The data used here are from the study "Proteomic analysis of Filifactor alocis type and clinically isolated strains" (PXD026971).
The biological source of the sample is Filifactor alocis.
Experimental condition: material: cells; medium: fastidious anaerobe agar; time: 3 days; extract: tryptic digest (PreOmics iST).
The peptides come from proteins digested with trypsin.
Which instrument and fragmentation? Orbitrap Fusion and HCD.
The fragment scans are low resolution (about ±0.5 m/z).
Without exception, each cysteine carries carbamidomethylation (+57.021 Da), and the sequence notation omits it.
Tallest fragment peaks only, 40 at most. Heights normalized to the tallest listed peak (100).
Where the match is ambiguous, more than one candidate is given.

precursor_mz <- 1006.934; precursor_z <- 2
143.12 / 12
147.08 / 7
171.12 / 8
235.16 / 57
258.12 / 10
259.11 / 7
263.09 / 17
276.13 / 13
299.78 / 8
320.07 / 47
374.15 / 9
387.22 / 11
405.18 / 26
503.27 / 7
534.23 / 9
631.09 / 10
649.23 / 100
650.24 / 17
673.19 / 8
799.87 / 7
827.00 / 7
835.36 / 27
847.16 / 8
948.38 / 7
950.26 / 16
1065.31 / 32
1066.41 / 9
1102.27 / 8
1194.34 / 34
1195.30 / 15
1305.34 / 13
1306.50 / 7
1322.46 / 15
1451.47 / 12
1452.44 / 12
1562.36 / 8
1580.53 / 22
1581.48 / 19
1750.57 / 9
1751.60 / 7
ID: YVGIEEQEDDGEPFEEK
Conf.: 0.99
Close rivals: n/a
Modified residues: none
Molecular formula: C87H125N19O36
Monoisotopic mass: 2011.8535 Da
Bonds covered: 12 of 16
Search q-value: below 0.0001
Protein match: site-specific DNA-methyltransferase (adenine-specific) (HMPREF0389_01041, D6GQR6)
Protein's organism: Filifactor alocis
Measured neutral mass: 2011.853 Da
Residues the ladder does not order: Y1-V2, G11-E12, P13-E15
Peak labels: 147.08 y1 | 276.13 y2 | 649.23 y5 | 835.36 y7 | 950.26 y8 | 1065.31 y9 | 1194.34 y10 | 1322.46 y11 | 1451.47 y12 | 1580.53 y13 | 847.16 y14^2 | 1750.57 y15 | 263.09 b2 | 320.07 b3 | 948.38 b8 | 258.12 y2-18 | 1305.34 y11-17 | 673.19 b6-18 | 235.16 a2 | 534.23 a5 | 405.18 y3 or a4 | 650.24 y5 13C | 1066.41 y9 13C | 1195.30 y10 13C | 1306.50 y11-17 13C | 1452.44 y12 13C | 1581.48 y13 13C | 1751.60 y15 13C